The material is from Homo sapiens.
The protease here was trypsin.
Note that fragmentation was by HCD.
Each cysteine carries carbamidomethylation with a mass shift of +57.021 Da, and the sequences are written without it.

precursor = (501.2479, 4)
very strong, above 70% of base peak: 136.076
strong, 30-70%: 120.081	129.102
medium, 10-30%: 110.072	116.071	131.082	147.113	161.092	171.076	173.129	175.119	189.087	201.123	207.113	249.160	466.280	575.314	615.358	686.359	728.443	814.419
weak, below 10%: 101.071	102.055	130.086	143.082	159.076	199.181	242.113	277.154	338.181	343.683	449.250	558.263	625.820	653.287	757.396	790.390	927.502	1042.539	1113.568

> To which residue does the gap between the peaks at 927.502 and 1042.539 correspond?
It works out to 115.037, which fits aspartate (D) (residue mass 115.027).

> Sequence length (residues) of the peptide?
Residues: 18.

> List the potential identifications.
TSAYSLEHADLGAGYYRK
Confidence: 99%

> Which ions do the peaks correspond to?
{"147.113": "y(1)", "466.280": "y(3)", "686.359": "y(5)", "343.683": "y(5)++", "757.396": "y(6)", "814.419": "y(7)", "927.502": "y(8)", "1042.539": "y(9)", "1113.568": "y(10)", "625.820": "y(11)++", "790.390": "y(14)++", "189.087": "b(2)", "129.102": "y(1)-H2O", "130.086": "y(1)-NH3", "449.250": "y(3)-NH3", "171.076": "b(2)-H2O", "242.113": "b(3)-H2O", "161.092": "a(2)", "131.082": "int(SA-CO)", "159.076": "int(SA)", "173.129": "int(SL-CO)", "201.123": "int(SL)", "102.055": "imm E", "110.072": "imm H", "136.076": "imm Y"}

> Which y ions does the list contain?
y1, y3, y5, y6, y7, y8, y9, y10, y11 and y14.